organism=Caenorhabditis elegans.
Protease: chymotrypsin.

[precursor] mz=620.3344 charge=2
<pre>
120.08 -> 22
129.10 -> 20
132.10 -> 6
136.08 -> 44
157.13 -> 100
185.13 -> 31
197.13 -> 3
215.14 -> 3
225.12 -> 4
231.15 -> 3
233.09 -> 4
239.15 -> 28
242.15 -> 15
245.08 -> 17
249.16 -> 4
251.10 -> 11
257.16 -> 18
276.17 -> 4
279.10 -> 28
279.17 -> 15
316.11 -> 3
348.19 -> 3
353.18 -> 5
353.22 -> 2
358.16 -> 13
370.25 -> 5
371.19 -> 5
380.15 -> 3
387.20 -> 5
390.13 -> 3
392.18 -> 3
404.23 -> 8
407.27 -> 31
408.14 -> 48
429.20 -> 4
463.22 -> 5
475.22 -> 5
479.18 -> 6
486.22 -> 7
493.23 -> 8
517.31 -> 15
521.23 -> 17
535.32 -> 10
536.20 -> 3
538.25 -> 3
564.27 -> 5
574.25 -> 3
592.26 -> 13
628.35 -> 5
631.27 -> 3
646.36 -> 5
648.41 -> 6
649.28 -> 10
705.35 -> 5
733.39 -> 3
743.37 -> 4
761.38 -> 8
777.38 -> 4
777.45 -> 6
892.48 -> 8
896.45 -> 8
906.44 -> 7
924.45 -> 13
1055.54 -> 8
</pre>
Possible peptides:
1. AIYDEIQKFI (prob. 50%)
2. AIYDEIQKFL (prob. 50%)
The I/L forms fit the peaks equally well.
What each peak is for the first candidate: immonium F = 120.08, y_1 = 132.10, immonium Y = 136.08, a_2 = 157.13, b_2 = 185.13, int. IQ = 242.15, int. DE = 245.08, int. YD-CO = 251.10, int. QK = 257.16, int. KF = 276.17, int. YD = 279.10, y_2 = 279.17, b_3 = 348.19, int. EIQ-H2O = 353.18, int. DEI = 358.16, int. IQK = 370.25, int. EIQ = 371.19, int. YDE-H2O = 390.13, int. IYD = 392.18, int. QKF = 404.23, y_3 = 407.27, int. YDE = 408.14, b_4 = 463.22, int. DEIQ = 486.22, y_4-H2O = 517.31, int. IYDE = 521.23, y_4 = 535.32, a_5 = 564.27, b_5-H2O = 574.25, b_5 = 592.26, y_5 = 648.41, b_6 = 705.35, y_6 = 777.45, y_7 = 892.48, y_8 = 1055.54